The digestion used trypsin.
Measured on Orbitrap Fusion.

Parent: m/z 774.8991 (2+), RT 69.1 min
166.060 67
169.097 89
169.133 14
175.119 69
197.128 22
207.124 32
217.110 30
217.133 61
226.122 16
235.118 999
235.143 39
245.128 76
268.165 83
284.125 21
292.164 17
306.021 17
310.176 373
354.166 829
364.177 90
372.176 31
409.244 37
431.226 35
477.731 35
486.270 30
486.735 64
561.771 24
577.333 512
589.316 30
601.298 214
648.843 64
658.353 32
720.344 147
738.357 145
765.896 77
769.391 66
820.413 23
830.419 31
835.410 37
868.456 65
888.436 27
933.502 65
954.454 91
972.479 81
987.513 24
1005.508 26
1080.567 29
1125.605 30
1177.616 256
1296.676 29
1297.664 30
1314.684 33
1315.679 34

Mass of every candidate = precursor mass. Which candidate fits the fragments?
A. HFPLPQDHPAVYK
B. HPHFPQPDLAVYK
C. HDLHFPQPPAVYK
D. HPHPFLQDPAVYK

Option D: HPHPFLQDPAVYK. Series b and y, matched ions: 6 for A, 8 for B, 5 for C and 13 for D.

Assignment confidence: high
Interpreted peaks:
169.097  internal-PA
207.124  a(2)+
217.110  b(2)-H2O+
217.133  internal-PF-CO
235.118  b(2)+
245.128  internal-PF
268.165  internal-PAV
284.125  internal-DPA
292.164  y(2)-H2O+
310.176  y(2)+
354.166  b(3)-H2O+
372.176  b(3)+
409.244  y(3)+
431.226  internal-PAVY
477.731  b(8)-H2O++
486.270  internal-PFLQ
486.735  b(8)++
561.771  b(10)-H2O++
577.333  y(5)+
589.316  y(10)++
601.298  internal-PFLQD
648.843  y(11)-H2O++
765.896  p-H2O++
820.413  y(7)+
933.502  y(8)+
954.454  b(8)-H2O+
972.479  b(8)+
1080.567  y(9)+
1177.616  y(10)+
1296.676  y(11)-H2O+
1297.664  y(11)-NH3+
1314.684  y(11)+
1315.679  y(11)+ isotope